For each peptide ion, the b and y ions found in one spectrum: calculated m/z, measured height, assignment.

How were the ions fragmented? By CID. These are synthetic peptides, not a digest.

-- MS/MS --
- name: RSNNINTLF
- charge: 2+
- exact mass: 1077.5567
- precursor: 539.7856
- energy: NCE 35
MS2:
166.086 (6.0) [y1]  279.170 (7.0) [y2]  380.218 (2.0) [y3]  400.704 (23.0) [b7++]
457.246 (100.0) [b8++]  472.226 (2.0) [b4]  494.261 (6.0) [y4]  585.310 (12.0) [b5]
699.353 (7.0) [b6]  800.401 (27.0) [b7]  913.485 (28.0) [b8]

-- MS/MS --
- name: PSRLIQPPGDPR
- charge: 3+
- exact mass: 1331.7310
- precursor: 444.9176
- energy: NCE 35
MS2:
175.119 (1.0) [y1]  272.172 (43.0) [y2]  319.666 (3.0) [y6++]  348.214 (3.0) [b6++]
396.740 (2.0) [b7++]  531.291 (100.0) [b10++]  541.273 (1.0) [y5]  567.361 (3.0) [b5]
638.326 (3.0) [y6]  695.420 (10.0) [b6]

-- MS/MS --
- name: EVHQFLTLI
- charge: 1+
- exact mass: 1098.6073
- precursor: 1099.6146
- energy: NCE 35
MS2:
366.177 (2.3) [b3]  494.236 (10.5) [b4]  641.304 (18.6) [b5]  734.445 (2.3) [y6]
754.388 (41.9) [b6]  855.436 (39.5) [b7]  871.504 (14.0) [y7]  968.520 (100.0) [b8]
970.572 (4.7) [y8]

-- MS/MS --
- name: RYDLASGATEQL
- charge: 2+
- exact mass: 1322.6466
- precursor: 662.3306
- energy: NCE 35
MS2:
260.160 (25.0) [y2]  320.172 (2.0) [b2]  389.203 (8.0) [y3]  417.709 (6.0) [b8++]
435.199 (9.0) [b3]  468.233 (9.0) [b9++]  490.251 (35.0) [y4]  532.754 (19.0) [b10++]
548.283 (28.0) [b4]  561.288 (9.0) [y5]  596.783 (50.0) [b11++]  618.309 (24.0) [y6]
619.320 (89.0) [b5]  705.341 (43.0) [y7]  706.352 (65.0) [b6]  763.373 (15.0) [b7]
776.378 (16.0) [y8]  834.410 (100.0) [b8]  889.463 (5.0) [y9]  935.458 (51.0) [b9]
1004.490 (2.0) [y10]  1064.501 (65.0) [b10]  1192.559 (5.0) [b11]

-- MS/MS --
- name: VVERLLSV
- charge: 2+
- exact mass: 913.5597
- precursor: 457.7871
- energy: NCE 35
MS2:
199.144 (19.6) [b2]  205.118 (57.1) [y2]  318.202 (5.4) [y3]  328.187 (33.9) [b3]
355.732 (67.9) [b6++]  399.248 (50.0) [b7++]  408.253 (5.4) [y7++]  431.286 (1.8) [y4]
484.288 (3.6) [b4]  587.388 (3.6) [y5]  597.372 (8.9) [b5]  710.456 (100.0) [b6]
716.430 (53.6) [y6]  797.488 (23.2) [b7]  815.499 (3.6) [y7]

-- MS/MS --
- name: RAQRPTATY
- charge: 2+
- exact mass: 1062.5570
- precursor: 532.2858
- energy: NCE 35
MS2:
182.081 (23.1) [y1]  256.656 (7.7) [b4++]  283.129 (38.5) [y2]  355.706 (26.9) [b6++]
356.204 (7.7) [b3]  391.225 (30.8) [b7++]  441.749 (100.0) [b8++]  512.305 (34.6) [b4]
552.266 (42.3) [y5]  708.367 (3.8) [y6]  836.426 (7.7) [y7]  907.463 (23.1) [y8]

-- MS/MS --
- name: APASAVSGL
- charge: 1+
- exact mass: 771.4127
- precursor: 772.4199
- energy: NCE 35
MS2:
240.134 (6.0) [b3]  276.155 (5.0) [y3]  327.166 (15.0) [b4]  375.224 (2.0) [y4]
398.203 (29.0) [b5]  446.261 (2.0) [y5]  497.272 (100.0) [b6]  533.293 (10.0) [y6]
584.304 (27.0) [b7]  604.330 (6.0) [y7]  641.325 (41.0) [b8]  701.383 (9.0) [y8]

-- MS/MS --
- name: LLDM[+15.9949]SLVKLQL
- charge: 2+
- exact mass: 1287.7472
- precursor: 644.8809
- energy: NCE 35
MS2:
227.175 (3.0) [b2]  260.160 (7.0) [y2]  342.202 (3.0) [b3]  373.245 (8.0) [y3]
458.762 (3.0) [b8++]  489.238 (4.0) [b4]  501.340 (48.0) [y4]  515.304 (12.0) [b9++]
531.797 (8.0) [y9++]  576.270 (4.0) [b5]  579.334 (100.0) [b10++]  588.339 (6.0) [y10++]
600.408 (21.0) [y5]  689.354 (14.0) [b6]  713.492 (7.0) [y6]  788.422 (38.0) [b7]
800.524 (8.0) [y7]  916.517 (16.0) [b8]  947.559 (4.0) [y8]  1029.601 (37.0) [b9]
1062.586 (11.0) [y9]  1157.660 (2.0) [b10]